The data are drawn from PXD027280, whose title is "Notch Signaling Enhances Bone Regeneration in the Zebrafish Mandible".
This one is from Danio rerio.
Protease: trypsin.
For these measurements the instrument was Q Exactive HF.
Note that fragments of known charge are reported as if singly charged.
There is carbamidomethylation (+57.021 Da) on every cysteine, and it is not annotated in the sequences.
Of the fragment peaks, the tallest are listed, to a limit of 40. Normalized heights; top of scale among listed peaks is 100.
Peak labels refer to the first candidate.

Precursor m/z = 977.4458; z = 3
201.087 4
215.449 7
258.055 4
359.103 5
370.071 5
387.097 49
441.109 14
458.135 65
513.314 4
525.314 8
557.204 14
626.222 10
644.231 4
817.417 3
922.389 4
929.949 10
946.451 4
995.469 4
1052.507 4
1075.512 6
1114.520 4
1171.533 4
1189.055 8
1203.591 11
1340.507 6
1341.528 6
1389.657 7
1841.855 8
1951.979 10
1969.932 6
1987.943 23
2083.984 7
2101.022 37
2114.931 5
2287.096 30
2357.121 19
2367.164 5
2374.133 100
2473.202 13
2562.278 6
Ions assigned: 525.314 (y(4)), 817.417 (y(6) +YE), 946.451 (y(7) +E), 1075.512 (y(8) +E), 1203.591 (y(9) +K), 1389.657 (y(11) +AD), 929.949 (y(15)²⁺), 1987.943 (y(16) +E), 2101.022 (y(17) +L), 2287.096 (y(18) +W), 2374.133 (y(19) +S), 2473.202 (y(20) +V), 258.055 (b(2) +CN[-17.0265]), 387.097 (b(3) +E), 458.135 (b(4) +A), 557.204 (b(5) +V), 644.231 (b(6) +S), 1841.855 (y(15)-NH3), 1969.932 (y(16)-H2O), 2083.984 (y(17)-NH3), 2357.121 (y(19)-NH3), 370.071 (b(3)-NH3), 441.109 (b(4)-NH3), 626.222 (b(6)-H2O), 359.103 (a(3)), 201.087 (internal EA)
Peptide: CN[-17.0265]EAVSWLENNQLADKEEYEHQLK
Assignment confidence: 75%
Precursor neutral mass: 2929.316 Da